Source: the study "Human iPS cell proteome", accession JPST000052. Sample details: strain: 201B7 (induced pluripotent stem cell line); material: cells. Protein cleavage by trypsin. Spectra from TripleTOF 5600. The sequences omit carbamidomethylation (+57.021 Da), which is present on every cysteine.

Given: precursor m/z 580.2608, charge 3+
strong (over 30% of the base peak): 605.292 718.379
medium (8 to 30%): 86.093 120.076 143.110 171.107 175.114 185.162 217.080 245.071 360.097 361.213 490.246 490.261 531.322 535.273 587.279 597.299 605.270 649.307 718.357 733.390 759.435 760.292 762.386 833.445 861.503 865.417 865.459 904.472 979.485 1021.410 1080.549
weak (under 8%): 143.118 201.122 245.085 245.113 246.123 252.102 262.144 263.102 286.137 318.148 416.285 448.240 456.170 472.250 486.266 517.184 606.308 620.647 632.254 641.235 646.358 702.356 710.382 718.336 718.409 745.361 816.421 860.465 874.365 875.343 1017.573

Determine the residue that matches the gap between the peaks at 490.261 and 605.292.
The step is 115.031; aspartate (D) has residue mass 115.027 and matches it.

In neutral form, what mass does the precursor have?
1737.761 Da, the result of (m/z minus 1.00728) times 3.

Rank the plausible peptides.
1. GLDEDETNFLDEVSR, 99%

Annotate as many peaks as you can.
605.292 y5
718.379 y6
490.261 y4
490.246 y8++
865.459 y7
1021.410 b9
361.213 y3
979.485 y8
587.279 y5-H2O
1080.549 y9
760.292 b7
143.118 a2
286.137 b3
472.250 y4-H2O
641.235 b6-H2O